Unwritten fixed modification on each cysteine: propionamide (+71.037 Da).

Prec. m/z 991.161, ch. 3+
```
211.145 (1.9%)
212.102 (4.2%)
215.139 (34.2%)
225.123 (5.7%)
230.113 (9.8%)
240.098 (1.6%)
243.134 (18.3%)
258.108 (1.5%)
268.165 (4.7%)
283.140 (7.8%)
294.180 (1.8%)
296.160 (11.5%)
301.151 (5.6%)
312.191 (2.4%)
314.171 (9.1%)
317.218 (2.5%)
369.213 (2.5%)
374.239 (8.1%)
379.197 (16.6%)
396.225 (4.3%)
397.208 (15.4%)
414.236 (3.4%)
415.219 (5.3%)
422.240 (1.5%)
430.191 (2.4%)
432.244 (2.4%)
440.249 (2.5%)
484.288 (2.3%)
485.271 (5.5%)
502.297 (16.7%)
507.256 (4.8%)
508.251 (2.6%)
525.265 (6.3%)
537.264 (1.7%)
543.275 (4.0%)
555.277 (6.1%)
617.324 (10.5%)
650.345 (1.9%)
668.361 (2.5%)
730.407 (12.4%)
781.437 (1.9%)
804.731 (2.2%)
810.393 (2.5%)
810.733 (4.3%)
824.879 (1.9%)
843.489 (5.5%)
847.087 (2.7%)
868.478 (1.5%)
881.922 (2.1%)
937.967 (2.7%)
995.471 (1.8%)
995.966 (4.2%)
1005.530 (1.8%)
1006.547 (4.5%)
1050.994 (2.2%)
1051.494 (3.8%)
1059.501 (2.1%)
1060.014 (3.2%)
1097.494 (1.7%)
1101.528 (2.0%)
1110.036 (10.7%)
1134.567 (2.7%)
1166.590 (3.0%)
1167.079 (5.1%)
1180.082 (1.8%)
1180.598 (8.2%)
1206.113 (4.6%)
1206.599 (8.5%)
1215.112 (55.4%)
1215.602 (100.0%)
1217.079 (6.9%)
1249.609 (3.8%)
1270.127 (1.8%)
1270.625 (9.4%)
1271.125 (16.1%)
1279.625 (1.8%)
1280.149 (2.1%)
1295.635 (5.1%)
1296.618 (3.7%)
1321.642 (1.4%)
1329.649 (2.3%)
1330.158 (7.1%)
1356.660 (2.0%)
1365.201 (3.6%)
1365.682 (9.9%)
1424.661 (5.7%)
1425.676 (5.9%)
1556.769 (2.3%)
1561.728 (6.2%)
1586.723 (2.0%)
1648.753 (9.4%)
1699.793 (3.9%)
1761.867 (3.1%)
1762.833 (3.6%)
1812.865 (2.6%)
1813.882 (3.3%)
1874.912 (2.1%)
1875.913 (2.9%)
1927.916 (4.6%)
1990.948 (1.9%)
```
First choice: EIATQPLTQDLLSHEDCYILDQGGLK
Confidence: 99%
Could also be: none found
PTMs: only the fixed ones
Chemical formula: C129H207N33O45S
Share of listed intensity explained: 62%
Backbone bonds with an ion: 23 of 25
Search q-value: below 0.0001
Source protein: Villin-1 (VIL1, Q3SZP7)
Measured neutral mass: 2970.461 Da
Fragment annotation: y21(2+) at 1215.112, a2 at 215.139, b2 at 243.134, y5 at 502.297, y22-NH3(2+) iso1 at 1271.125, b4-H2O at 397.208, y7 at 730.407, b3-H2O at 296.160, y19(2+) at 1110.036, y6 at 617.324, internal TQ at 230.113, y22-NH3(2+) at 1270.625, y14 at 1648.753, b3 at 314.171, y21-NH3(2+) at 1206.599, y10 at 1180.598, y4 at 374.239, internal ATQ-H2O at 283.140, b5-H2O at 525.265, y13 at 1561.728, internal PLTQD at 555.277, y12 iso1 at 1425.676, b2-H2O at 225.123, y12 at 1424.661, internal ATQ at 301.151, y5-NH3 at 485.271, y8 at 843.489, b4 at 415.219, y11 at 1295.635, y21-H2O(2+) at 1206.113, y9 at 1006.547, internal TQ-H2O at 212.102, b5 at 543.275, y18-NH3(2+) iso1 at 1051.494, y24(2+) at 1365.201, internal IATQ at 414.236, y15 at 1761.867, y20(2+) at 1166.590, y16 iso1 at 1875.913, y16(2+) at 937.967, internal PLTQDL at 668.361, internal TQPL at 440.249, y3 at 317.218, internal PLT at 312.191, y23(2+) at 1329.649, y18-NH3(2+) at 1050.994, y18(2+) at 1059.501, y16 at 1874.912, y19-NH3(2+) at 1101.528, b24(2+) at 1356.660, y14(2+) at 824.879, internal PL at 211.145, y22-H2O(2+) at 1270.127, y17(2+) at 995.471, internal PLT-H2O at 294.180

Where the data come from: The sample material stems from Bos taurus. Recorded for this sample: strain: German Holstein; material: kidney cortex and medulla; medium: total mixed ration, 15% crude protein. Proteins were proteolysed with trypsin. Instrument = Q Exactive HF.